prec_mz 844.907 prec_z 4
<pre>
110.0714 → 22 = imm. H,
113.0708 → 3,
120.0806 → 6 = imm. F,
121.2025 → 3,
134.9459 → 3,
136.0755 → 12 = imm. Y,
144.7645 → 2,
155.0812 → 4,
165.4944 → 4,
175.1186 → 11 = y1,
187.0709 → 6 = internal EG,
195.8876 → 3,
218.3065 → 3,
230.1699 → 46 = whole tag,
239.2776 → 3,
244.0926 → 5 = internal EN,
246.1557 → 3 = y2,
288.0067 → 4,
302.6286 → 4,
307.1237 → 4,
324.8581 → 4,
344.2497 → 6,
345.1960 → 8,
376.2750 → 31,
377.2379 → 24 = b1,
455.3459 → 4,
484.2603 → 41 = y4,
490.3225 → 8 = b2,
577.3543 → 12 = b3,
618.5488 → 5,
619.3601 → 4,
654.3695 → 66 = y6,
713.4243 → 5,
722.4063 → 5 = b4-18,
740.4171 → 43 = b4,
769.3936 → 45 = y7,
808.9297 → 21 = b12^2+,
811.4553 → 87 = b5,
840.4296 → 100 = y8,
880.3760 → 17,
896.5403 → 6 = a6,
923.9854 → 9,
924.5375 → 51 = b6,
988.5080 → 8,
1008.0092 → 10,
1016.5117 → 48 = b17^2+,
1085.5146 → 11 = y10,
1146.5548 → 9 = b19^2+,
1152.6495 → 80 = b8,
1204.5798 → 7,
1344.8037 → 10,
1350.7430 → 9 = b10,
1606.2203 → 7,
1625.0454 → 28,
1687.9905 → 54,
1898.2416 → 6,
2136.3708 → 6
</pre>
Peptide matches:
1) [TMT6plex]-FLSYALIDPTHEGTAEGMENMADAVTHAR (0.99)
Mods: a TMT 6/10/11-plex tag on the N-terminus
Formula: C143[13C]4H227N38[15N]O48S2
Calculated monoisotopic mass: 3375.6067 Da
Backbone bonds with an ion: 17 of 28
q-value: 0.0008
Protein's organism: Homo sapiens

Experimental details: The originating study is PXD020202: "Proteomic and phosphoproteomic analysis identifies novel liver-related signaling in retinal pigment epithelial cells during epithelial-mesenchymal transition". Organism of origin: Homo sapiens. Experimental condition: strain: hiPSC-derived retinal pigment epithelium (from IMR-90 fibroblast iPSCs); material: cells. The protease used was trypsin. The measurements were made on Q Exactive. The peak lists were processed by MaxQuant, which moves fragments of known charge to their 1+ m/z.